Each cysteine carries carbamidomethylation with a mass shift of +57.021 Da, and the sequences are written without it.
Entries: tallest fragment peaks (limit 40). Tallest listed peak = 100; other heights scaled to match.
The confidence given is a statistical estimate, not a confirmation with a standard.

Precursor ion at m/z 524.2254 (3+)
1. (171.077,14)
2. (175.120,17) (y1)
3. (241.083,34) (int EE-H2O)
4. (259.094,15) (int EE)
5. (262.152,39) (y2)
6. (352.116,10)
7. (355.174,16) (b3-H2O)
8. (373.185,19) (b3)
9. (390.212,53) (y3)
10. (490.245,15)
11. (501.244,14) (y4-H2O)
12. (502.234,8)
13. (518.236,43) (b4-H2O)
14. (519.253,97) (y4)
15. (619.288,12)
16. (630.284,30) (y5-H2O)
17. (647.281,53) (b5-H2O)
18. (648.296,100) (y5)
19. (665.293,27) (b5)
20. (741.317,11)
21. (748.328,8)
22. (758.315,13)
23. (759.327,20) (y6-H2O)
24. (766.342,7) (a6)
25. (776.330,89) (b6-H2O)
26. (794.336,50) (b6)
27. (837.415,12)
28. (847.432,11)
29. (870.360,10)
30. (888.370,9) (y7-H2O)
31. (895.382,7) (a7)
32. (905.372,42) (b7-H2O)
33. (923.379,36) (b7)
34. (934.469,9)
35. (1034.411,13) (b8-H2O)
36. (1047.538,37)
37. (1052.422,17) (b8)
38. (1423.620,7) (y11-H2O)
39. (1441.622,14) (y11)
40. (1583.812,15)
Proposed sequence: ESRYEEEEEQSR (prob. 0.99)
PTMs: none | Molecular formula: C62H95N19O29 | Calculated mass: 1569.6543 Da | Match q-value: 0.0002 | Protein's organism: Homo sapiens | Neutral mass: 1569.654 Da

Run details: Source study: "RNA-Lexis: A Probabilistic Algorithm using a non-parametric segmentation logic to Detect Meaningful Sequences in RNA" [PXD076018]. Species: Homo sapiens. The proteins had been digested by trypsin. Measurements were performed with Orbitrap Exploris 480 as the instrument. Multiply charged fragments may be listed at their singly charged m/z, since the data were charge-deconvoluted.